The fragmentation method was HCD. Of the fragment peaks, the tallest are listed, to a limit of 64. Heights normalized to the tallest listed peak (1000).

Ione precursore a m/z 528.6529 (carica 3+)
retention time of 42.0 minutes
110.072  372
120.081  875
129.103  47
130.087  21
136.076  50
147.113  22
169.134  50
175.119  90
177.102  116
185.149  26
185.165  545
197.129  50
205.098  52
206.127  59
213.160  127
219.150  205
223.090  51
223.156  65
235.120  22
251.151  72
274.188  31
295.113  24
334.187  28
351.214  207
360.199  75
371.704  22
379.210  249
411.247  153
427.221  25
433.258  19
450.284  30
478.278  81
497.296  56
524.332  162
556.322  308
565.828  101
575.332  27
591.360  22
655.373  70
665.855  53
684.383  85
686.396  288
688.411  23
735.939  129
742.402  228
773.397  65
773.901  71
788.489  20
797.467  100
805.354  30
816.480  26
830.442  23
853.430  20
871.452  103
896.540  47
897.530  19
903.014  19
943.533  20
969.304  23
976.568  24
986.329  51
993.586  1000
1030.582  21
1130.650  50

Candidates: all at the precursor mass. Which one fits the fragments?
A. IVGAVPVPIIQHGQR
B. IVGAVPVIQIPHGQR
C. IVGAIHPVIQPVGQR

Select C (IVGAIHPVIQPVGQR).

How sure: 0.99
Assignments:
- y1, 175.119
- y3, 360.199
- y5, 556.322
- y6, 684.383
- y7, 797.467
- y8, 896.540
- y9, 993.586
- y9++, 497.296
- y10, 1130.650
- y10++, 565.828
- y13++, 686.396
- y14++, 735.939
- b2, 213.160
- b6, 591.360
- b7, 688.411
- y9-NH3, 976.568
- a2, 185.165
- internal PV-CO, 169.134
- internal PV, 197.129
- internal IH-CO, 223.156
- internal HP, 235.120
- internal IH, 251.151
- internal HPV, 334.187
- internal GAIH, 379.210
- Imm-H, 110.072